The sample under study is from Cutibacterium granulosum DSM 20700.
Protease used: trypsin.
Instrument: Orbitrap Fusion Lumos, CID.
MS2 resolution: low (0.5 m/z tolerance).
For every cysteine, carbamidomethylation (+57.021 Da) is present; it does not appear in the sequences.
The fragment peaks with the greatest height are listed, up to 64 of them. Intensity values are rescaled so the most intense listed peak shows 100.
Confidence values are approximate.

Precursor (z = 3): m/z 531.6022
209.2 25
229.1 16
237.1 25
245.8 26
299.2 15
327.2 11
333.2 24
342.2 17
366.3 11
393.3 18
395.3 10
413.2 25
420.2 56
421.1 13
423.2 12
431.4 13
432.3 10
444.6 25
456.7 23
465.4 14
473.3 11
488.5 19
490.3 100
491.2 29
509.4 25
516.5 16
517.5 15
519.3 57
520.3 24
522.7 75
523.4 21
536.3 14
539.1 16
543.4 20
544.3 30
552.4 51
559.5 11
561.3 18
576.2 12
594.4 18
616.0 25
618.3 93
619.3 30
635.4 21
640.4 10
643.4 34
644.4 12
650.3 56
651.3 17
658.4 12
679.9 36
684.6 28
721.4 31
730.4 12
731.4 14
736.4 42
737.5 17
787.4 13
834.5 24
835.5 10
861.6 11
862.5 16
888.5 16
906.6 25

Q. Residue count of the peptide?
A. 14 amino acid residues.

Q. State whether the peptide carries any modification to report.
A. Yes. What should be reported: oxidation on M5.

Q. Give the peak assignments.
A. y3 +FAR at 393.3 | y4 +P at 490.3 | y5 +A at 561.3 | y6 +G at 618.3 | y7 +I at 731.4 | y7++ at 366.3 | b4 at 465.4 | b7 +M[Oxidation]YS at 862.5 | b8++ +I at 488.5 | b10++ +GA at 552.4 | b5-H2O at 594.4 | y6 isotope at 619.3

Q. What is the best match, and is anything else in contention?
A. VIDHM[Oxidation]YSIGAPFAR, 99%

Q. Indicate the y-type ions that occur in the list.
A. y3, y4, y5, y6 and y7.

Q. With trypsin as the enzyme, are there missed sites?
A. None present.